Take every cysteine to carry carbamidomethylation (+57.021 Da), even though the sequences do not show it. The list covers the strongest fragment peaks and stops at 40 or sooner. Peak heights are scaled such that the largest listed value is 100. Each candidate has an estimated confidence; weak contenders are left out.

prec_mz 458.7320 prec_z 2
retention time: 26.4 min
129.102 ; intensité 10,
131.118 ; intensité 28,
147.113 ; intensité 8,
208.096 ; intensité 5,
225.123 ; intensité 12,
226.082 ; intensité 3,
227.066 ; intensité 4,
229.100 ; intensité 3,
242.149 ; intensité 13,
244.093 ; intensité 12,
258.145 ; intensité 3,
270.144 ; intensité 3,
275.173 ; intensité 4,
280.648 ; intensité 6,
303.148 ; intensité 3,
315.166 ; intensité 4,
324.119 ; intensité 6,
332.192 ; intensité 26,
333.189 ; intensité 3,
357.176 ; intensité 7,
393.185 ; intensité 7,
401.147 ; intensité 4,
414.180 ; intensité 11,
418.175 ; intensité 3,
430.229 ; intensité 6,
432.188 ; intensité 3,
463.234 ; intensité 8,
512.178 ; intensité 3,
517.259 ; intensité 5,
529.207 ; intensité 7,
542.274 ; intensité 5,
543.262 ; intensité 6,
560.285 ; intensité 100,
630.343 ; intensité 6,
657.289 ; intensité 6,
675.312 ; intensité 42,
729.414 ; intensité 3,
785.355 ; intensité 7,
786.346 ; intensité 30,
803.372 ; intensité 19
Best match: IQDPMGQK - firm, 99%
Monoisotopic mass: 915.4484 Da
Share of listed intensity explained: 77%
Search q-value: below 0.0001
Observed mass: 915.449 Da
Cleavage: one end was not made by the enzyme
Order taken from the database: none
Assigned peaks: {"147.113": "y(1)", "275.173": "y(2)", "332.192": "y(3)", "463.234": "y(4)", "560.285": "y(5)", "280.648": "y(5)(2+)", "675.312": "y(6)", "803.372": "y(7)", "242.149": "b(2)", "357.176": "b(3)", "129.102": "y(1)-18", "258.145": "y(2)-17", "315.166": "y(3)-17", "543.262": "y(5)-17", "785.355": "y(7)-18", "786.346": "y(7)-17", "393.185": "y(7)-18(2+)", "225.123": "b(2)-17", "229.100": "internal PM", "244.093": "internal QD", "401.147": "internal DPMG", "414.180": "internal PMGQ"}

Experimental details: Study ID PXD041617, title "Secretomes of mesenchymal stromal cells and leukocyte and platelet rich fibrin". This one is from Homo sapiens. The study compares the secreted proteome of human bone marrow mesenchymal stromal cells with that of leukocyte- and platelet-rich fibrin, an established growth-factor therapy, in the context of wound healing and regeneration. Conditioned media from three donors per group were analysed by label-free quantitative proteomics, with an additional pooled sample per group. Sample details: material: L-PRF conditioned medium; extract: conditioned medium, 3 kDa ultrafiltration. Digestion of the proteins employed trypsin. Which instrument and fragmentation? LTQ Orbitrap Elite and HCD.